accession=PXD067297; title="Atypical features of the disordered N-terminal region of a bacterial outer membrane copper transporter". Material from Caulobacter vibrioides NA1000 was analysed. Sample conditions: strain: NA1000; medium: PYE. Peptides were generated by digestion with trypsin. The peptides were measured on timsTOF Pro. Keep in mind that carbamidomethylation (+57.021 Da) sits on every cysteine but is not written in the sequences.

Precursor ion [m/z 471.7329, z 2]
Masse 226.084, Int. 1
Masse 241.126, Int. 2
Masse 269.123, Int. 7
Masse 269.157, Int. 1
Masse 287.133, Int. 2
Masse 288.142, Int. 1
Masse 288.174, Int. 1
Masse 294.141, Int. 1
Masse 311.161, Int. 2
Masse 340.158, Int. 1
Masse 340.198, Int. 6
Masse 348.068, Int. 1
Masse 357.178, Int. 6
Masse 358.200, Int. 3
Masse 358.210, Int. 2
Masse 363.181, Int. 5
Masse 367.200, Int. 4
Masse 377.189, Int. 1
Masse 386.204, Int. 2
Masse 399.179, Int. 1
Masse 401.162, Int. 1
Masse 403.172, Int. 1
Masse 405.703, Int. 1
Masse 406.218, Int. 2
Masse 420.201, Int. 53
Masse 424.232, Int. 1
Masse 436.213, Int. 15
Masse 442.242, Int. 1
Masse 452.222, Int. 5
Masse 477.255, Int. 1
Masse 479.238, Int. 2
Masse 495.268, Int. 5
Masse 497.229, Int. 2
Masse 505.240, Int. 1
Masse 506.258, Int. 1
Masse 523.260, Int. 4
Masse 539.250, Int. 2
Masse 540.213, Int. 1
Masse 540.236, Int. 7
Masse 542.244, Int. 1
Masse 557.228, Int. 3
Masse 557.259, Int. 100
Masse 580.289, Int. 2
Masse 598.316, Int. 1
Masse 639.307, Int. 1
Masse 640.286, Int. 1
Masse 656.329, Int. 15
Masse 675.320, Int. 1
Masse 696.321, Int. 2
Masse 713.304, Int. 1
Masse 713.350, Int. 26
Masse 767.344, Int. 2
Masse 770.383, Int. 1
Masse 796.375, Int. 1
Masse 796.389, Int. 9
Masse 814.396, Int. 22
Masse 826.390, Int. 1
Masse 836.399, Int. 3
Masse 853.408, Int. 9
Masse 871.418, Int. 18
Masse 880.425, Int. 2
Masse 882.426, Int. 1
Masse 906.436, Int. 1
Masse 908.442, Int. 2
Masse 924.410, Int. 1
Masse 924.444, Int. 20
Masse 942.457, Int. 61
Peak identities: 269.123 -> b4-H2O; 287.133 -> b4; 357.178 -> y7^2+; 358.210 -> a5; 363.181 -> y3; 386.204 -> b5; 403.172 -> y4-NH3; 420.201 -> y4; 436.213 -> y9^2+; 495.268 -> a6; 523.260 -> b6; 540.236 -> y5-NH3; 557.259 -> y5; 639.307 -> y6-NH3; 656.329 -> y6; 696.321 -> y7-NH3; 713.350 -> y7; 796.389 -> y8-H2O; 814.396 -> y8; 853.408 -> y9-H2O; 871.418 -> y9; 942.457 -> prec
Best hit: AGTGVHGMGR [0.99]
Chemical formula: C37H63N15O12S
Matched intensity: 79%
Source protein: GTPase Obg/CgtA (cgtA, B8GYI7)
Neutral mass: 941.451 Da
Residues whose order the peaks leave open: M8-R10